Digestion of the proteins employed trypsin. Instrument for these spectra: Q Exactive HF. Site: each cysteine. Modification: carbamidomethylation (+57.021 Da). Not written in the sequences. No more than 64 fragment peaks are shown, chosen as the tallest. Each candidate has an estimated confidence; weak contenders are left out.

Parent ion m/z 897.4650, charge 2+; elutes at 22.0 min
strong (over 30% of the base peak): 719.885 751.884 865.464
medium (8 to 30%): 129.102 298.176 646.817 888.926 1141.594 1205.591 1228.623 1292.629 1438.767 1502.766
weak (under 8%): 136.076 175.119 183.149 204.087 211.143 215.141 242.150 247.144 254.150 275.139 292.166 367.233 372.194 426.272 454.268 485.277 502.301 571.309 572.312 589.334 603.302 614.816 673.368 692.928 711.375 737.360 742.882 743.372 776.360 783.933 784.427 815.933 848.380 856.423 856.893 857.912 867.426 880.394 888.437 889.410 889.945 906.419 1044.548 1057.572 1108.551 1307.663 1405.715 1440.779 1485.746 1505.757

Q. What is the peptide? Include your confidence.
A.
1. YKPISPNKETLNSM[+15.9949]R, 99%

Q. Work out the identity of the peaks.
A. 175.119 [y1] | 737.360 [y6] | 1108.551 [y9] | 1205.591 [y10] | 603.302 [y10^2] | 1292.629 [y11] | 646.817 [y11^2] | 1405.715 [y12] | 1502.766 [y13] | 751.884 [y13^2] | 815.933 [y14^2] | 292.166 [b2] | 502.301 [b4] | 589.334 [b5] | 1057.572 [b9] | 673.368 [y6-CH4SO] | 1044.548 [y9-CH4SO] | 1228.623 [y11-CH4SO] | 614.816 [y11-CH4SO^2] | 1438.767 [y13-CH4SO] | 1485.746 [y13-NH3] | 719.885 [y13-CH4SO^2] | 742.882 [y13-H2O^2] | 743.372 [y13-NH3^2] | 783.933 [y14-CH4SO^2] | 275.139 [b2-NH3] | 372.194 [b3-NH3] | 485.277 [b4-NH3] | 572.312 [b5-NH3] | 1141.594 [b10-NH3] | 865.464 [p-CH4SO^2] | 183.149 [int. PI-CO] | 211.143 [int. PI] | 215.141 [int. TL] | 298.176 [int. PIS] | 426.272 [int. KPIS] | 136.076 [Y immonium]

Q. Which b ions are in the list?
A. b2, b4, b5 and b9.

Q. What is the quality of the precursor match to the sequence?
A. The expected m/z is 897.4644, making the error +0.7 ppm.

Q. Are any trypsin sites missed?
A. Cleavage was missed after K8, for a total of 1.